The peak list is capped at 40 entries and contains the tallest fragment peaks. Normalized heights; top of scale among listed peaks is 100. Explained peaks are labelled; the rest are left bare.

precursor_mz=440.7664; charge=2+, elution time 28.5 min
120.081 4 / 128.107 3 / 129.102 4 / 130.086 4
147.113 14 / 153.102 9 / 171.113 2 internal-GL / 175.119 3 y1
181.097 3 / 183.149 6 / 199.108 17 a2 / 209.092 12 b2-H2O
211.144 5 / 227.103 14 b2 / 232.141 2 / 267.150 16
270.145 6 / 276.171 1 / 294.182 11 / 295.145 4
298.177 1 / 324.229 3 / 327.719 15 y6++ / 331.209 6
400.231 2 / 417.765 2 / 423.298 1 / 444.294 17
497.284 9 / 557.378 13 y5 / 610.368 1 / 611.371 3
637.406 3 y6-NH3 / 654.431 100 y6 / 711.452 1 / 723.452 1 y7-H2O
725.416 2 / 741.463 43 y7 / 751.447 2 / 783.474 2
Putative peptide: (ac)-PSPVGLLR (0.95)
Modified residues: acetylation on the N-terminus
Chemical formula: C40H69N11O11
Calculated mass: 879.5178 Da
Precursor mass error: +0.5 ppm
Intensity explained: 60%
Bond coverage: 4 of 7
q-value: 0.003
Protein: Isoform 1 of Protein SSUH2 homolog (SSUH2, Q9Y2M2-1)
Precursor neutral mass: 879.518 Da

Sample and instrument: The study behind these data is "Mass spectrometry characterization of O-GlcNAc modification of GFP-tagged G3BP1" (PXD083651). Organisms in this study: Homo sapiens and Rattus norvegicus. Experimental condition: strain: H9c2; material: cardiomyoblast cells, GFP-Trap eluate gel band; genotype: overexpression of human EGFP-G3BP1 (adenovirus); dose: MOI 50; time: 24 h after transduction; medium: DMEM with 10% fetal bovine serum; extract: GFP-Trap pull-down, in-gel trypsin digest; fraction: gel bands a-b (~79 kDa doublet). Digestion enzyme: trypsin. Spectra from Orbitrap Fusion Lumos, fragmentation method HCD.